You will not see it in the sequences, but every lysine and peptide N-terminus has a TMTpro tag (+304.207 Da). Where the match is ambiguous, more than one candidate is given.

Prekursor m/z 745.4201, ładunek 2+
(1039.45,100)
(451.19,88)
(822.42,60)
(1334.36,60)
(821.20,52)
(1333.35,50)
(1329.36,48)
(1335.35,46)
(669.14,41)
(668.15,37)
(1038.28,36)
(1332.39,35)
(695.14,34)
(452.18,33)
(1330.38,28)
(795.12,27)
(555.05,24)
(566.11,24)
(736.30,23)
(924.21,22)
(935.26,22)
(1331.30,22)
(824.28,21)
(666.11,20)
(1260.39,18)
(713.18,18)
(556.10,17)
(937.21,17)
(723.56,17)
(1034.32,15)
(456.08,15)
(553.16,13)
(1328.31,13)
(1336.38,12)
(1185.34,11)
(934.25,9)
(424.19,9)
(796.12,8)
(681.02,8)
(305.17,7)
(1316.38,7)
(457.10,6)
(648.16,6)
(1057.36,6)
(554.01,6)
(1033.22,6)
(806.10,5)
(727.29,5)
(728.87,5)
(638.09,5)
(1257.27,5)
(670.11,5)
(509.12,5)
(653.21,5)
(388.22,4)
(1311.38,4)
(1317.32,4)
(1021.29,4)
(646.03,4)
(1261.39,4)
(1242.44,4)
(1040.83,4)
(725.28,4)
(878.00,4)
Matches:
* FTLEEDK: confident, 99%
Modifications: only the fixed ones
Formula: C55[13C]14H110N10[15N]4O21
Calculated mass: 1488.8321 Da
Precursor error: -4.3 ppm
Intensity explained: 36%
Interpreted peaks: 424.19 a1 | 451.19 y1 | 553.16 b2 | 554.01 b2 iso1 | 566.11 y2 | 638.09 a3 | 648.16 b3-H2O | 666.11 b3 | 695.14 y3 | 736.30 p-H2O(2+) | 795.12 b4 | 796.12 b4 iso1 | 806.10 y4-H2O | 824.28 y4 | 924.21 b5 | 937.21 y5 | 1038.28 y6 | 1039.45 b6

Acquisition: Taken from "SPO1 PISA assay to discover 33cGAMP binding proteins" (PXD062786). Derived from Bacillus phage SPO1. The study asks which proteins in Bacillus phage SPO1-infected cell lysate bind the bacterial immune signal 3′3′-cGAMP, as part of discovering the anti-CBASS protein Acb4. Lysates were incubated with buffer, 3′3′-cGAMP or 3′3′-cGG, heated across a temperature gradient, and the soluble proteins were compared by TMT-multiplexed proteome integral solubility alteration (PISA) proteomics. Sample conditions: material: phage-infected cell lysate; extract: soluble protein after heat treatment (PISA); multiplexed conditions: buffer control, 3′3′-cGAMP 200 µM, 3′3′-cGG 200 µM; heat gradient 48–58 °C. The protease used was trypsin. How were the spectra acquired? On Orbitrap Eclipse, using CID. Fragment m/z values are accurate only to about 0.5.